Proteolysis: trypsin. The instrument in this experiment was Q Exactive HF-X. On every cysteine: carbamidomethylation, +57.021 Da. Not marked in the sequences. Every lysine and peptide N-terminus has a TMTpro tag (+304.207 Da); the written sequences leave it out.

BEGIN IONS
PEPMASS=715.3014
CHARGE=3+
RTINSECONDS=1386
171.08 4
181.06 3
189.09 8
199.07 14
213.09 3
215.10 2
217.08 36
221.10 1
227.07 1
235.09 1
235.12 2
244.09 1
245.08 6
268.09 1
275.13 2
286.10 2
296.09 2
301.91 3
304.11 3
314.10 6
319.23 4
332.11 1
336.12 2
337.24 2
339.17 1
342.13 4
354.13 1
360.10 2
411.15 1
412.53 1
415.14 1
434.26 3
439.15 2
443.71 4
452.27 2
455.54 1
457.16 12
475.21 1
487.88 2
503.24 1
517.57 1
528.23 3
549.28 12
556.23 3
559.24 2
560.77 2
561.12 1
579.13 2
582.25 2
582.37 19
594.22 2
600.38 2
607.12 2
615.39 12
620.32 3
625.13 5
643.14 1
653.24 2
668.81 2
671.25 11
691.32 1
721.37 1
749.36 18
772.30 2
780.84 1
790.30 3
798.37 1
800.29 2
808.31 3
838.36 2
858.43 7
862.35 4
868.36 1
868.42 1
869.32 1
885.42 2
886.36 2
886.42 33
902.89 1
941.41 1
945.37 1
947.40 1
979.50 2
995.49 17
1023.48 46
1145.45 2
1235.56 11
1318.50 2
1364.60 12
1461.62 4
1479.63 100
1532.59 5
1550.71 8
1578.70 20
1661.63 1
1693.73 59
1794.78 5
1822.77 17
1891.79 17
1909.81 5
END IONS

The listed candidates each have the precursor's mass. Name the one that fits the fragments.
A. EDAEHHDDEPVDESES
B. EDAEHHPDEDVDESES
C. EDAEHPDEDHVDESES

B. b and y ion matches: 13 for A, 16 for B and 12 for C.

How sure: firm, 99%
Peak assignments:
235.09  y2+
434.26  b1+
549.28  b2+
620.32  b3+
749.36  b4+
886.42  b5+
443.71  b5++
1023.48  b6+
560.77  b7++
1235.56  b8+
1364.60  b9+
1479.63  b10+
1578.70  b11+
1693.73  b12+
1822.77  b13+
1909.81  b14+
217.08  y2-H2O+
304.11  y3-H2O+
868.42  b5-H2O+
503.24  b6-H2O++
1461.62  b10-H2O+
780.84  b11-H2O++
838.36  b12-H2O++
902.89  b13-H2O++
1891.79  b14-H2O+
721.37  a4+
858.43  a5+
995.49  a6+
1550.71  a11+
1794.78  a13+
213.09  internal-PD
215.10  internal-DV
227.07  internal-DE-H2O
235.12  internal-HP
245.08  internal-DE
275.13  internal-HH
314.10  internal-DES-H2O
332.11  internal-DES
342.13  internal-PDE
360.10  internal-DED
457.16  internal-PDED
475.21  internal-AEHH
556.23  internal-PDEDV
671.25  internal-PDEDVD